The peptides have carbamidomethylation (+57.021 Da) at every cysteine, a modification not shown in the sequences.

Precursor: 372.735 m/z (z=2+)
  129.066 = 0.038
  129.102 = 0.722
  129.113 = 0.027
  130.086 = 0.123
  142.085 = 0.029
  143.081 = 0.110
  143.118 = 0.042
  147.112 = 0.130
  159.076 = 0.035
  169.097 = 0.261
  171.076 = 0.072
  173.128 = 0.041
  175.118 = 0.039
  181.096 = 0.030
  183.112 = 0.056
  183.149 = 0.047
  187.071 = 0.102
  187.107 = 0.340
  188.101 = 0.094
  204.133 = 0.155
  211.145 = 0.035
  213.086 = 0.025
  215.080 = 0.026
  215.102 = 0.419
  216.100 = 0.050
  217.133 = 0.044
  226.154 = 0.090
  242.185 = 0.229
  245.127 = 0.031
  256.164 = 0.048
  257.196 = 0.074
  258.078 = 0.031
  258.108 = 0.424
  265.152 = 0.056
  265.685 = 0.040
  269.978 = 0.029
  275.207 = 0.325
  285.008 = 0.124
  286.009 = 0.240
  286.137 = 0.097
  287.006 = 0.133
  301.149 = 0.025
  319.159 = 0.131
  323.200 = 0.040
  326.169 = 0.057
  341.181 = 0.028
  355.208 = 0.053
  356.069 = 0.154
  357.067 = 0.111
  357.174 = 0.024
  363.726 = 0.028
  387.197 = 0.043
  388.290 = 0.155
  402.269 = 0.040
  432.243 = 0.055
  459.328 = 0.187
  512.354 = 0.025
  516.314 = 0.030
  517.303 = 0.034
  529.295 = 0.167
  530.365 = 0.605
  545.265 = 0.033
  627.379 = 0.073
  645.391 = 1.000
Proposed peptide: VDAALKK
How sure: 0.99
Modified residues: none | Molecular formula: C33H61N9O10 | Matched intensity: 65% | Bonds covered: 6 of 6 | Taxon: Homo sapiens | Specificity: one end was not made by the enzyme | Order taken from the database: none
Interpreted peaks: y6 = 645.391 | y1-18 = 129.102 | y5 = 530.365 | internal DAA = 258.108 | b2 = 215.102 | a2 = 187.107 | y2 = 275.207 | internal LK = 242.185 | y4 = 459.328 | y3 = 388.290 | y1 = 147.112 | y1-17 = 130.086 | internal AA = 143.081 | internal DA = 187.071 | b3 = 286.137 | y2-18 = 257.196 | y6-18 = 627.379 | internal AAL = 256.164 | y5^2 = 265.685 | y6^2 = 323.200 | internal DA-28 = 159.076 | prec-18^2 = 363.726 | b4 = 357.174

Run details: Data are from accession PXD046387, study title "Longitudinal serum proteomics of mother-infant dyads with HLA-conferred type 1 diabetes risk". Sample source (organism): Homo sapiens. Protease: trypsin. How were the spectra acquired? On Q Exactive HF, using HCD.